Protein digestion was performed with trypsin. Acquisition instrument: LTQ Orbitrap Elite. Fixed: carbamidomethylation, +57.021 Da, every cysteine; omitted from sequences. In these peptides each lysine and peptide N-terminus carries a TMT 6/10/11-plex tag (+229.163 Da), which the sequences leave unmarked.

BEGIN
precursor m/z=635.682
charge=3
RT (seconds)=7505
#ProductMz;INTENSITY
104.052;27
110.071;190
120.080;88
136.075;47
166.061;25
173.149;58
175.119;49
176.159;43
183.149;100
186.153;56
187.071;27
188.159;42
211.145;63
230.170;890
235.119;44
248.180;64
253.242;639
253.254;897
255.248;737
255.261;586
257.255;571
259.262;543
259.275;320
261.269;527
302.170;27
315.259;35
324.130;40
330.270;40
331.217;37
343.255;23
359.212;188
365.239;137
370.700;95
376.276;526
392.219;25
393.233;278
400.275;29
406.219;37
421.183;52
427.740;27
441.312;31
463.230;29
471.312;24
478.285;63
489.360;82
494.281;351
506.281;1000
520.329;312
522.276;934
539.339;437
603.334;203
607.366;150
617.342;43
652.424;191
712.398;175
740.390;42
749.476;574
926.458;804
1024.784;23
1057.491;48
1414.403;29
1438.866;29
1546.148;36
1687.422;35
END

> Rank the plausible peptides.
EFPHADMVPLYK - high, 99%

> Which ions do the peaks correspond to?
[(104.052, "imm M"), (110.071, "imm H"), (120.080, "imm F"), (136.075, "imm Y"), (230.170, "whole tag"), (324.130, "int. HAD"), (331.217, "a1+"), (359.212, "b1+"), (370.700, "b4++"), (376.276, "y1+"), (406.219, "b5++"), (421.183, "int. PHAD"), (478.285, "a2+"), (506.281, "b2+"), (539.339, "y2+"), (603.334, "b3+"), (652.424, "y3+"), (712.398, "a4+"), (740.390, "b4+"), (749.476, "y4+"), (926.458, "b6+"), (1057.491, "b7+")]

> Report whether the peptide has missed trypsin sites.
The peptide contains none.

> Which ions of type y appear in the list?
y1, y2, y3 and y4.

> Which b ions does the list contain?
b1, b2, b3, b4, b5, b6 and b7.